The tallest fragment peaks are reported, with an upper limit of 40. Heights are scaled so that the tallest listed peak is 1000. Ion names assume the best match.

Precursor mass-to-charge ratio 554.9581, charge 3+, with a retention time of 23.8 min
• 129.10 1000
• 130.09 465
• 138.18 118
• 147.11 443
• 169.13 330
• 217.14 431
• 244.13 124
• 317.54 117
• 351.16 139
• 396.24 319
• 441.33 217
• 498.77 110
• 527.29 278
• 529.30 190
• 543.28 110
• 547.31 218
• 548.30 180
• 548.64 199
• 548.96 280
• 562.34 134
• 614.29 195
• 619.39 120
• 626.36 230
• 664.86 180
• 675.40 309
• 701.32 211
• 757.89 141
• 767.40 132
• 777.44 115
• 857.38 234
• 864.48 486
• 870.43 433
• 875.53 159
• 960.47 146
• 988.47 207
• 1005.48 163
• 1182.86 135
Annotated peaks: 147.11 y1, 547.31 y5, 675.40 y6, 614.29 b5, 701.32 b6, 351.16 b6^2, 988.47 b9, 129.10 y1-H2O, 130.09 y1-NH3, 529.30 y5-H2O, 857.38 b8-H2O, 960.47 a9
ID: VRDENSSSLKEGTLK (confidence 0.90)
Molecular formula: C68H119N21O27 | Mass error: -3.6 ppm | Bond coverage: 5 of 14 | Precursor neutral mass: 1661.852 Da | Order not shown by the fragments: V1-N5, S7-L9, E11-L14

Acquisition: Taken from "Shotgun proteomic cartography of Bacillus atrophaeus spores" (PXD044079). Sampled organism(s): Bacillus atrophaeus ATCC 9372. Recorded for this sample: strain: ATCC 9372; material: spores; extract: SDS-PAGE single band, trypsin digest. The proteins underwent trypsin digestion. Instrument for these spectra: Q Exactive HF.